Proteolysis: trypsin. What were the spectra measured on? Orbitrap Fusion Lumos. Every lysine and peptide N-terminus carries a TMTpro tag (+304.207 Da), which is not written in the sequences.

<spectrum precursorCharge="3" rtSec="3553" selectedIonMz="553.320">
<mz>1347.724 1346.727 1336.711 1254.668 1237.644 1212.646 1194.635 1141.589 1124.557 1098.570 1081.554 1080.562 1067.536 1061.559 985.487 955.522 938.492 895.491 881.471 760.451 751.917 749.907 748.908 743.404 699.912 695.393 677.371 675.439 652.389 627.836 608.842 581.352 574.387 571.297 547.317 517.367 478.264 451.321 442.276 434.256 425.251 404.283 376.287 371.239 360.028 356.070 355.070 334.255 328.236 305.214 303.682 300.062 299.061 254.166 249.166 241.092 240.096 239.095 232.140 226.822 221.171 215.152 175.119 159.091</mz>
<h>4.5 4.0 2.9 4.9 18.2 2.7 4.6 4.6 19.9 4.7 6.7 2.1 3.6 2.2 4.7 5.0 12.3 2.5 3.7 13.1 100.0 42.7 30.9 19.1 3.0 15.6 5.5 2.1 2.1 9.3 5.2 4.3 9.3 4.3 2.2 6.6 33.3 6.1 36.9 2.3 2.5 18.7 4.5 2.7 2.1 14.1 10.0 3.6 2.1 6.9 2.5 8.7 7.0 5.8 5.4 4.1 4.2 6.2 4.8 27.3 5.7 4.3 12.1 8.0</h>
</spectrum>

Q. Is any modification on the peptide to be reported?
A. No modification to report.

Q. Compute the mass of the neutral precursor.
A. First m/z − 1.00728, then × 3: 1656.938 Da.

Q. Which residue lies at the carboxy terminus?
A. Arginine, i.e. R.

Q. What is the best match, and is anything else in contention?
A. {"VIGEGWNRPIGR": "confident, 99%"}

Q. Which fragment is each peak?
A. 175.119 = y_1; 232.140 = y_2; 442.276 = y_4; 955.522 = y_8; 478.264 = y_8++; 1141.589 = y_10; 571.297 = y_10++; 1254.668 = y_11; 627.836 = y_11++; 404.283 = b_1; 517.367 = b_2; 574.387 = b_3; 760.451 = b_5; 608.842 = b_8++; 425.251 = y_4-NH3; 581.352 = y_5-NH3; 695.393 = y_6-NH3; 881.471 = y_7-NH3; 938.492 = y_8-NH3; 1067.536 = y_9-NH3; 1124.557 = y_10-NH3; 1237.644 = y_11-NH3; 376.287 = a_1; 547.317 = precursor-H2O+++; 159.091 = immonium W; 305.214 = cleaved tag

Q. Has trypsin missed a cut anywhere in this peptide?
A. Zero missed sites.

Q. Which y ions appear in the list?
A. y1, y2, y4, y8, y10 and y11.

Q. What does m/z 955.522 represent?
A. For m/z 955.522, the assignment is y_8: the last 8 residues (GWNRPIGR), charge 1+.

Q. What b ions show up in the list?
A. b1, b2, b3, b5 and b8.